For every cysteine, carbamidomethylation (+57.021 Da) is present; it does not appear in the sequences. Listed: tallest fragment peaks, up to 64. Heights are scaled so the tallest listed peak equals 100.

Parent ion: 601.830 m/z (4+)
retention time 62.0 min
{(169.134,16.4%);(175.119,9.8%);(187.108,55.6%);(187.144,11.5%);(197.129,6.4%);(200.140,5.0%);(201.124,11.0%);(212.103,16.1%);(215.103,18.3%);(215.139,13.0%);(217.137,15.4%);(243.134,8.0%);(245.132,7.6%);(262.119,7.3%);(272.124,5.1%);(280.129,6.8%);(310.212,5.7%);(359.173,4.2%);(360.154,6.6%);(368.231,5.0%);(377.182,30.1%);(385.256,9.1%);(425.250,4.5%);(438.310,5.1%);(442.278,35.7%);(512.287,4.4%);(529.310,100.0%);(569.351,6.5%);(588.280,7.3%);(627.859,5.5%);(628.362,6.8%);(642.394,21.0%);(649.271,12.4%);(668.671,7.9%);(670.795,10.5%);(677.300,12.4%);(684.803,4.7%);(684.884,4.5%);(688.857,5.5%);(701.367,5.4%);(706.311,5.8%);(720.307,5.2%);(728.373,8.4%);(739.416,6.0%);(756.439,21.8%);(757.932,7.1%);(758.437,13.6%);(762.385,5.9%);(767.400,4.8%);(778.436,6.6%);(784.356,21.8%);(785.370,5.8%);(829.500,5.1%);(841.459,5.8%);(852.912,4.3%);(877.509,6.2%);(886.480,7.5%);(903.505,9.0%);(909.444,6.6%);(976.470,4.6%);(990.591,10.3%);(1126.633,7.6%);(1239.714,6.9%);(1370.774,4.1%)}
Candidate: IMNTQLTKPVLMMFNISGPIR, 99%
Modified residues: none | Explained intensity: 50% | Bond coverage: 13 of 20 | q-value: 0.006 | Observed mass: 2403.291 Da
Assignments:
169.13,PV-CO internal
175.12,y1
187.14,LT-CO internal
197.13,PV internal
201.12,IS internal
215.14,LT internal
217.14,a2
245.13,b2
262.12,FN internal
310.21,PVL internal
359.17,b3
368.23,y3-NH3
385.26,y3
425.25,y4-NH3
438.31,KPVL internal
442.28,y4
512.29,y5-NH3
529.31,y5
588.28,b5
642.39,y6
701.37,b6
739.42,y7-NH3
756.44,y7
886.48,y8-NH3
903.51,y8
1126.63,b10
1239.71,b11

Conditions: The protease here was trypsin. Instrument used: Q Exactive.